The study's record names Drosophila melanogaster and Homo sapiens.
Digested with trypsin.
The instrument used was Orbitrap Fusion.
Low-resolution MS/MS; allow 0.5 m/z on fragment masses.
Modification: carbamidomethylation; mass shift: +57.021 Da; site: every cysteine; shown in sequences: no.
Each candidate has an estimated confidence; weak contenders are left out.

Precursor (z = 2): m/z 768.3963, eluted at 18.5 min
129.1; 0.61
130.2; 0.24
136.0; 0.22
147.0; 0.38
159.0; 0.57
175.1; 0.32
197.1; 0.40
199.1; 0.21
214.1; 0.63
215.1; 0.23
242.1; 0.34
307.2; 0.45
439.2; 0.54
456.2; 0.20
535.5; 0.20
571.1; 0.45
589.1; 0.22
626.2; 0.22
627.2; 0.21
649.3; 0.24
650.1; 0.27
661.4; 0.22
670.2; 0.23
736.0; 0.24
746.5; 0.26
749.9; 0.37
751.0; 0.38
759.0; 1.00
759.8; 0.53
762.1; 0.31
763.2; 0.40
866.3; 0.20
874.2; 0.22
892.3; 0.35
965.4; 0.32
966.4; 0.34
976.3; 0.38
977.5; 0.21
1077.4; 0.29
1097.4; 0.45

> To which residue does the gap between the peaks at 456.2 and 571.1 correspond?
Measured gap 114.9 versus residue mass 115.0: a match to aspartate (D).

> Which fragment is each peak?
175.1	y1 +R
439.2	y3 +TY
866.3	y7
965.4	y8 +V
214.1	b2 +GR
456.2	b4 +LE
571.1	b5 +D
670.2	b6 +V
1097.4	b10
650.1	y5-18
197.1	b2-17
136.0	Imm-Y

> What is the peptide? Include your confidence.
GRLEDVVVNDTYR - 99%

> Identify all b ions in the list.
b2, b4, b5, b6 and b10.

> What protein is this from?
Probable glucosamine 6-phosphate N-acetyltransferase (Gnpnat, Q9VAI0, Drosophila melanogaster), residues 120 to 132 (not unique: other genes encoding it, 1).

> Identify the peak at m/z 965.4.
That's y8 at m/z 965.4, in other words the last 8 residues (VVVNDTYR), charge 1+.